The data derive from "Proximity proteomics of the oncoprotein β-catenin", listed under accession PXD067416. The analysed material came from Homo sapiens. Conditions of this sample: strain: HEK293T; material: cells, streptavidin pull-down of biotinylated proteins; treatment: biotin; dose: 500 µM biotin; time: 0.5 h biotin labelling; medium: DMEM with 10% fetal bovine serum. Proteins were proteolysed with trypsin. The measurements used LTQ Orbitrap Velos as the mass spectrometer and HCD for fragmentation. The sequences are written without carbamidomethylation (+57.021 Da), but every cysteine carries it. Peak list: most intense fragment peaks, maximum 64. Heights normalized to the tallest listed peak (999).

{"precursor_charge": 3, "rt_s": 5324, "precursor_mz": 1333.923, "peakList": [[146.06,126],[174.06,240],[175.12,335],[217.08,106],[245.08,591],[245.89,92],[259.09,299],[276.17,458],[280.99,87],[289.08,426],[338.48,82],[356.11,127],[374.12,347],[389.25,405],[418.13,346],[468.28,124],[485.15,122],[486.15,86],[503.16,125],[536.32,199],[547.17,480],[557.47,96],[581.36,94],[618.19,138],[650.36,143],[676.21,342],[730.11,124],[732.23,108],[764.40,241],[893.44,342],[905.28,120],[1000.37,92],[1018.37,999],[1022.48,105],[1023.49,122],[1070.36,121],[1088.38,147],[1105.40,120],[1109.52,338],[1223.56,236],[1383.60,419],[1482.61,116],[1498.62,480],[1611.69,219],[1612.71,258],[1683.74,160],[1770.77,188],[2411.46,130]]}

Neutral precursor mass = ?
(m/z − 1.00728) × 3 = 3998.747 Da.

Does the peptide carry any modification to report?
Yes. To report: acetylation on the N-terminus.

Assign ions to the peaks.
175.12 y1 +R, 276.17 y2 +T, 389.25 y3 +L, 536.32 y4 +F, 650.36 y5 +N, 764.40 y6 +N, 893.44 y7 +E, 1022.48 y8 +E, 1109.52 y9 +S, 1223.56 y10 +N, 1383.60 y11 +C, 1498.62 y12 +D, 1611.69 y13 +L, 174.06 b1 +(ac)-M, 289.08 b2 +D, 418.13 b3 +E, 547.17 b4 +E, 676.21 b5 +E, 905.28 b7 +DN, 1018.37 b8 +L, 1105.40 b9 +S, 1000.37 b8-H2O, 1088.38 b9-NH3, 146.06 a1, 217.08 int(ES), 245.08 int(DE), 259.09 int(EE), 356.11 int(DEE-H2O), 374.12 int(DEE), 503.16 int(DEEE), 1023.49 y8 13C, 1612.71 y13 13C

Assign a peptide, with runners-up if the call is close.
(ac)-MDEEEDNLSLLTALLEENESALDCNSEENNFLTR, probability 99%